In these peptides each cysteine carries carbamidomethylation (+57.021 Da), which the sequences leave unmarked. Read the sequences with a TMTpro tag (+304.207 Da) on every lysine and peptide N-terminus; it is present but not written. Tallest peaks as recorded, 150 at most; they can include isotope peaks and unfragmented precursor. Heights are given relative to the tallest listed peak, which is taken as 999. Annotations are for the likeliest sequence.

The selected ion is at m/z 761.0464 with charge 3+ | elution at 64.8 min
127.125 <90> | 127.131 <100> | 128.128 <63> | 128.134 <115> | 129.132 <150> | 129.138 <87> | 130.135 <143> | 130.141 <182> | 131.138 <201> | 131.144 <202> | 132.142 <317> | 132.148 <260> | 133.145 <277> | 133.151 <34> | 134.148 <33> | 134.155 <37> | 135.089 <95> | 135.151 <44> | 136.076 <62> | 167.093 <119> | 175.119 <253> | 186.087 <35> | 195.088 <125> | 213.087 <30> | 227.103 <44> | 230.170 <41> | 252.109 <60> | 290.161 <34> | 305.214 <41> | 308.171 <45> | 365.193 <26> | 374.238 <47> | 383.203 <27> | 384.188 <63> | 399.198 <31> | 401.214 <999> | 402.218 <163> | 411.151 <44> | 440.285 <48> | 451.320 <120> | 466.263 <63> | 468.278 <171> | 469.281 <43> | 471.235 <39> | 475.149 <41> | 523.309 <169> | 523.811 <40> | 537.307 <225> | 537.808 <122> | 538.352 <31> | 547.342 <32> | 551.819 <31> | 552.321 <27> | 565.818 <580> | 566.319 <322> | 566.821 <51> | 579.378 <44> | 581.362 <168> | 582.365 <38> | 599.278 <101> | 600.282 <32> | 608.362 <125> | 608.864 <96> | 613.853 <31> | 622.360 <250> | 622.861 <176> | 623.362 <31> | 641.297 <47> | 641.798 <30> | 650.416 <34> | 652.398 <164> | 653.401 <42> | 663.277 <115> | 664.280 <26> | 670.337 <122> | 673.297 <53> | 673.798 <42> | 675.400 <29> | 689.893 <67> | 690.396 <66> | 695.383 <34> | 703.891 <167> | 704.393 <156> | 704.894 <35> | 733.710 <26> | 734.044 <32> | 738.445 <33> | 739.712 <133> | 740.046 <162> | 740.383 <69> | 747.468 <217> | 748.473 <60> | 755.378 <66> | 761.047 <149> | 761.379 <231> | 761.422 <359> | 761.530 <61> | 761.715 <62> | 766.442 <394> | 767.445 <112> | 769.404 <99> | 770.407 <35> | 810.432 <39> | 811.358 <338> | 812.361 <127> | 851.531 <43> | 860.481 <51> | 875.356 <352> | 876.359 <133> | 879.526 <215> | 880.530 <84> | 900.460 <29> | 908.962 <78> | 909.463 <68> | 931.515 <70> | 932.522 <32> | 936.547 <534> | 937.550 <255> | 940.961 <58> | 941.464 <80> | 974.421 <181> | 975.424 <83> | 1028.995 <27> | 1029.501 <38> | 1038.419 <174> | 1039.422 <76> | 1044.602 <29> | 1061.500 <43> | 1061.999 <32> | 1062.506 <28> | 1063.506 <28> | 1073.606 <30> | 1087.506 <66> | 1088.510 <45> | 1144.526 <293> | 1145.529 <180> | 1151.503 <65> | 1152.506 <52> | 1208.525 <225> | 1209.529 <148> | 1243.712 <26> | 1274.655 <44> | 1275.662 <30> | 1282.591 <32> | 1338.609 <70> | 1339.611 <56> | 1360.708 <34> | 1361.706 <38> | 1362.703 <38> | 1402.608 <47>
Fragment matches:
y1+ 175.119
y3+ 401.214
y5+ 663.277
y7+ 875.356
y8+ 1038.419
y9+ 1151.503
y10+ 1208.525
y11++ 673.297
y12+ 1402.608
b1+ 468.278
b2+ 581.362
b3+ 652.398
b4+ 766.442
b5+ 879.526
b6+ 936.547
b7+ 1073.606
b7++ 537.307
b8++ 565.818
b9+ 1243.712
b9++ 622.360
b10++ 703.891
b14++ 940.961
y3-H2O+ 383.203
y3-NH3+ 384.188
y5-CH4SO+ 599.278
y7-CH4SO+ 811.358
y8-CH4SO+ 974.421
y9-CH4SO+ 1087.506
y10-CH4SO+ 1144.526
y11-CH4SO++ 641.297
y12-CH4SO+ 1338.609
b10-NH3++ 695.383
a1+ 440.285
a4+ 738.445
a5+ 851.531
parent-CH4SO+++ 739.712
parent+++ 761.047
internal GH-CO 167.093
internal AN 186.087
internal GH 195.088
internal PD 213.087
internal PE 227.103
internal GHG 252.109
internal LGH 308.171
internal LGHG 365.193
internal HGLY 471.235
internal PDM[Oxidation]D 475.149
imm(Y) 136.076
whole tag 305.214
tag reporter 127.125
tag reporter 127.131
tag reporter 128.128
tag reporter 128.134
tag reporter 129.132
tag reporter 129.138
tag reporter 130.135
tag reporter 130.141
tag reporter 131.138
tag reporter 131.144
tag reporter 132.142
tag reporter 132.148
tag reporter 133.145
tag reporter 133.151
tag reporter 134.148
tag reporter 134.155
tag reporter 135.151
y3+ isotope 402.218
b1+ isotope 469.281
b7++ isotope 537.808
b8++ isotope 566.319
b8++ 2nd isotope 566.821
b2+ isotope 582.365
y5-CH4SO+ isotope 600.282
b9++ isotope 622.861
b9++ 2nd isotope 623.362
y11-CH4SO++ isotope 641.798
b3+ isotope 653.401
y5+ isotope 664.280
y11++ isotope 673.798
b10++ isotope 704.393
b10++ 2nd isotope 704.894
parent-CH4SO+++ isotope 740.046
parent-CH4SO+++ 2nd isotope 740.383
parent+++ isotope 761.379
parent+++ 2nd isotope 761.715
b4+ isotope 767.445
y7-CH4SO+ isotope 812.361
y7+ isotope 876.359
b5+ isotope 880.530
b6+ isotope 937.550
b14++ isotope 941.464
y8-CH4SO+ isotope 975.424
y8+ isotope 1039.422
y9-CH4SO+ isotope 1088.510
y10-CH4SO+ isotope 1145.529
y9+ isotope 1152.506
y10+ isotope 1209.529
y12-CH4SO+ isotope 1339.611
Interpretation: YIANLGHGLYPDM[Oxidation]DPER
Confidence: 99%
Formula: C95[13C]7H154N24[15N]2O31S
Error: +0.2 ppm
Explained intensity: 81%
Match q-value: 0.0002
From protein: Uroporphyrinogen decarboxylase (Urod, P70697)
Residues whose order the peaks leave open: P11-D12, M13-D14, P15-E16

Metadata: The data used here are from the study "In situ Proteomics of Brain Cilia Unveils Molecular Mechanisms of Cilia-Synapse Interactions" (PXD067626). Taxonomy: Mus musculus. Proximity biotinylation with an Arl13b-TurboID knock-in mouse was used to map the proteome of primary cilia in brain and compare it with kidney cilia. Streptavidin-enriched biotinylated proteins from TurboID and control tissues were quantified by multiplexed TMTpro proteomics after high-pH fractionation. Conditions of this sample: extract: streptavidin-enriched biotinylated proteins; fraction: fraction 5. Peptides were generated by digestion with trypsin. Method used for fragmentation: HCD.